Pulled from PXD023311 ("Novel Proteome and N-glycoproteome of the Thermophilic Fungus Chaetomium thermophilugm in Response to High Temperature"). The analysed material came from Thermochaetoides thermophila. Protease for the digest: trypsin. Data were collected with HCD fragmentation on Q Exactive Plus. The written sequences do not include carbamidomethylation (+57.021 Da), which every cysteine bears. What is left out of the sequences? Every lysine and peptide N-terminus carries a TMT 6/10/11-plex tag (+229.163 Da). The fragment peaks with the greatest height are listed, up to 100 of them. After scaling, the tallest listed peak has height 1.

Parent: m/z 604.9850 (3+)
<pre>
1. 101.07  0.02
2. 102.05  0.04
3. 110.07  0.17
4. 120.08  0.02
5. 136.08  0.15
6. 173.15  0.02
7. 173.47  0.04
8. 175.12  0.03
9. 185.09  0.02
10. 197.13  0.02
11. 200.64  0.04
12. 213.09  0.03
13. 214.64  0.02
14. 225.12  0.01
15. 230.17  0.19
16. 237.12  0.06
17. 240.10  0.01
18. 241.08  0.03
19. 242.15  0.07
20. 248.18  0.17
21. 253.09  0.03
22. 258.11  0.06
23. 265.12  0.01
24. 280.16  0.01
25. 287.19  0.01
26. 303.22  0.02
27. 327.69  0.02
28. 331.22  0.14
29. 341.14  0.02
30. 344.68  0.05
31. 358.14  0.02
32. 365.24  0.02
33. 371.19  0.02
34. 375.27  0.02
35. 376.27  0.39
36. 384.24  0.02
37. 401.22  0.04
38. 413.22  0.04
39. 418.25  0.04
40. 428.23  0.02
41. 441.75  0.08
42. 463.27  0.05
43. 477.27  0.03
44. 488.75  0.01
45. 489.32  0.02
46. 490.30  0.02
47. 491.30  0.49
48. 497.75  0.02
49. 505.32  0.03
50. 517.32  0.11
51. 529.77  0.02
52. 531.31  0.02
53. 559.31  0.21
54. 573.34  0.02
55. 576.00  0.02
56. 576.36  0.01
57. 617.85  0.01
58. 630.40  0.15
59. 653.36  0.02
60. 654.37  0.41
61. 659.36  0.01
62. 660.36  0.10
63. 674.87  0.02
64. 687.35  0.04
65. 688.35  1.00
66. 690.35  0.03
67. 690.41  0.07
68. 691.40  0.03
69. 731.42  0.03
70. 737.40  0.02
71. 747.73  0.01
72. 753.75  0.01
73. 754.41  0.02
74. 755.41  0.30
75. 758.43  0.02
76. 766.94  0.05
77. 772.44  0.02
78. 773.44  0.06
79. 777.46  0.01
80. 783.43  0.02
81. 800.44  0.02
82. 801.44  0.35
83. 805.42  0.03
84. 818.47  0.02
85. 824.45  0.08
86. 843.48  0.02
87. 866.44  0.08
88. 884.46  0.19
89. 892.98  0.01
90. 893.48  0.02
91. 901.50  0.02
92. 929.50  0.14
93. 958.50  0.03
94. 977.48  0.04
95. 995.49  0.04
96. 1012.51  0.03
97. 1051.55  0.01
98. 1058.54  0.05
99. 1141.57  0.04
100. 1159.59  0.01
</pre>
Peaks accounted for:
376.27,y1
491.30,y2
654.37,y3
327.69,y3++
755.41,y4
884.46,y5
1012.51,y6
331.22,b1
559.31,b3
688.35,b4
801.44,b5
929.50,b6
1058.54,b7
1159.59,b8
737.40,y4-H2O
866.44,y5-H2O
995.49,y6-NH3
497.75,y6-H2O++
783.43,b5-H2O
1141.57,b8-H2O
303.22,a1
531.31,a3
660.36,a4
773.44,a5
901.50,a6
237.12,int. TY-CO
240.10,int. QE-H2O
242.15,int. LQ
258.11,int. QE
265.12,int. TY
358.14,int. PME
371.19,int. ELQ
101.07,imm(Q)
102.05,imm(E)
136.08,imm(Y)
230.17,whole tag
Top hit: TPMELQETYDK
Reliability: 0.99
Modified residues: only the fixed ones
Chemical formula: C74[13C]8H131N15[15N]2O26S
Explained intensity: 69%
Cleavages seen: 9 of 10
Species: Chaetomium thermophilum
Neutral mass: 1811.933 Da